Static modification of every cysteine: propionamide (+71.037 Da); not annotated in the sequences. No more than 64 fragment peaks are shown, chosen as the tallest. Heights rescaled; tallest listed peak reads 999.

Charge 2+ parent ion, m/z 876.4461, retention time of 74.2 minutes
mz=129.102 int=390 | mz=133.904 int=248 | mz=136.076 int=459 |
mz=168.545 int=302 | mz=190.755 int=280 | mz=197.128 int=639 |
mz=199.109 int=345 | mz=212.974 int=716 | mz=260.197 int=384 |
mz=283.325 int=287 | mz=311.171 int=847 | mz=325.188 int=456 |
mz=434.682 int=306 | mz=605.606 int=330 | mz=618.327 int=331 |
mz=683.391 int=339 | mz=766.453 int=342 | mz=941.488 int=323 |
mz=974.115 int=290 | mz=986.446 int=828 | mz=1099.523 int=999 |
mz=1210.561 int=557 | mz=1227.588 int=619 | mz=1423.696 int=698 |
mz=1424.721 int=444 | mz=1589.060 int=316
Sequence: LTNPVQLDDFDAYIK (90%)
PTMs: none; Chemical formula: C80H122N18O26; Backbone bonds with an ion: 5 of 14; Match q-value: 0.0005; Protein match: Receptor-type tyrosine-protein phosphatase O (PTPRO, A0A3Q1LRQ3); Location: 914-928; Taxon: Bos taurus; Measured neutral mass: 1750.878 Da
Peak labels:
mz=129.102 int=390 <y1-H2O> | mz=133.904 int=248 <none> | mz=136.076 int=459 <Y immonium> |
mz=168.545 int=302 <none> | mz=190.755 int=280 <none> | mz=197.128 int=639 <b2-H2O> |
mz=199.109 int=345 <none> | mz=212.974 int=716 <none> | mz=260.197 int=384 <y2> |
mz=283.325 int=287 <none> | mz=311.171 int=847 <b3-H2O> | mz=325.188 int=456 <PVQ internal> |
mz=434.682 int=306 <none> | mz=605.606 int=330 <none> | mz=618.327 int=331 <none> |
mz=683.391 int=339 <none> | mz=766.453 int=342 <b7> | mz=941.488 int=323 <none> |
mz=974.115 int=290 <none> | mz=986.446 int=828 <y8> | mz=1099.523 int=999 <y9> |
mz=1210.561 int=557 <y10-NH3> | mz=1227.588 int=619 <y10> | mz=1423.696 int=698 <y12> |
mz=1424.721 int=444 <none> | mz=1589.060 int=316 <none>

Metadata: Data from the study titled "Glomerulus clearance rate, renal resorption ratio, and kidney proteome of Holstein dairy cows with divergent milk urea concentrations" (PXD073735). Sample: Bos taurus. Sample conditions: strain: German Holstein; material: kidney cortex and medulla; medium: total mixed ration, 15% crude protein. The peptides result from digestion with trypsin. Spectra from Q Exactive HF.